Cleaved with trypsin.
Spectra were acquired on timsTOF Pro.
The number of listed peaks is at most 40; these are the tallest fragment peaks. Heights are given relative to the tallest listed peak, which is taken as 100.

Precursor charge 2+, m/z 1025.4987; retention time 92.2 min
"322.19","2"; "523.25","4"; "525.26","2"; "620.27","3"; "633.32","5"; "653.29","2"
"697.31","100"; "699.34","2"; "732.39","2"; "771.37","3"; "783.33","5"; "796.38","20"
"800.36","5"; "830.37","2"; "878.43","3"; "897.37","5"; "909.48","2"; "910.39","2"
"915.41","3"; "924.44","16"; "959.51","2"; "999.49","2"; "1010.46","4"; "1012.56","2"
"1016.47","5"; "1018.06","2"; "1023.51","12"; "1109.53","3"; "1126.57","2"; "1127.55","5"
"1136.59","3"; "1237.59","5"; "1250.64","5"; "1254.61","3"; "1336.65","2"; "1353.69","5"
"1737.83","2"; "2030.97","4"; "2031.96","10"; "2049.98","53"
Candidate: FFIDNYNIVQVPMM(ox)FR (prob. 50%); FFIDNYNIVQVPM(ox)MFR (prob. 50%)
Measured neutral mass: 2048.983 Da
Identified fragments for the first candidate:
"322.19","2" y2; "523.25","4" b4; "525.26","2" ?; "620.27","3" b5-NH3; "633.32","5" y5-CH4SO; "653.29","2" ?
"697.31","100" y5; "699.34","2" ?; "732.39","2" y6-CH4SO; "771.37","3" ?; "783.33","5" b6-NH3; "796.38","20" y6
"800.36","5" b6; "830.37","2" ?; "878.43","3" y14^2; "897.37","5" b7-NH3; "909.48","2" ?; "910.39","2" ?
"915.41","3" ?; "924.44","16" y7; "959.51","2" y8-CH4SO; "999.49","2" ?; "1010.46","4" b8-NH3; "1012.56","2" ?
"1016.47","5" ?; "1018.06","2" ?; "1023.51","12" y8; "1109.53","3" b9-NH3; "1126.57","2" b9; "1127.55","5" ?
"1136.59","3" y9; "1237.59","5" b10-NH3; "1250.64","5" y10; "1254.61","3" b10; "1336.65","2" b11-NH3; "1353.69","5" b11
"1737.83","2" y14-H2O; "2030.97","4" ?; "2031.96","10" ?; "2049.98","53" precursor